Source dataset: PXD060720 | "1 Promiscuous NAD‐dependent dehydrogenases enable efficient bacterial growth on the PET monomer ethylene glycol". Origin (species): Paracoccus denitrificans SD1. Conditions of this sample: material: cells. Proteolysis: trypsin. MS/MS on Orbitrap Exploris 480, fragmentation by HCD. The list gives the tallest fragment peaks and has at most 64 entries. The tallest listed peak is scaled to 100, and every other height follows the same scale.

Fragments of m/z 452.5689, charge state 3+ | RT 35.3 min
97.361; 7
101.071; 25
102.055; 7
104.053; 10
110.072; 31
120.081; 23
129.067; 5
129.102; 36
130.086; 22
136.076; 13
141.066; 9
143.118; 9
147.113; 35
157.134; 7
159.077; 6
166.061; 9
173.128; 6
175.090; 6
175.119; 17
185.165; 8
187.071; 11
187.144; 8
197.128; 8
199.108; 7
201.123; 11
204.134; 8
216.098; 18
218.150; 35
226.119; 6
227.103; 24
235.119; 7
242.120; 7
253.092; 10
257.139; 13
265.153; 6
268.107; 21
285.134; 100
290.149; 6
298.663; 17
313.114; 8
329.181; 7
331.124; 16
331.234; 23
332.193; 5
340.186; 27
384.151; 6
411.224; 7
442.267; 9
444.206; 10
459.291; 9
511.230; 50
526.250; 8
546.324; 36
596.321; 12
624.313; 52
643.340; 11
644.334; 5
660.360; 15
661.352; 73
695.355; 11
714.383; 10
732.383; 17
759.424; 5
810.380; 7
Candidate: FHPELADSQIAK
Estimated probability: 99%
Modified residues: none; Share of listed intensity explained: 78%; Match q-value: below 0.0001; Source protein: DUF1013 domain-containing protein (Pden_2258, A1B4A6); Organism: Paracoccus denitrificans; Stretches of unproven order: F1-H2, P3-E4
Labelled peaks:
101.07  Imm-Q
102.06  Imm-E
110.07  Imm-H
120.08  Imm-F
129.10  y1-H2O
130.09  y1-NH3
147.11  y1
159.08  int AD-CO
187.07  int AD
199.11  int PE-CO
201.12  y2-NH3
216.10  int SQ
218.15  y2
227.10  int PE
235.12  int HP
257.14  a2
265.15  y5-NH3²⁺
285.13  b2
313.11  int DSQ-H2O
329.18  int SQI
331.12  int DSQ
331.23  y3
340.19  int PEL
411.22  int PELA
442.27  y4-NH3
444.21  int DSQI
459.29  y4
511.23  b4
526.25  int PELAD
546.32  y5
596.32  a5
624.31  b5
643.34  y6-H2O
661.35  y6
695.36  b6
714.38  y7-H2O
732.38  y7
810.38  b7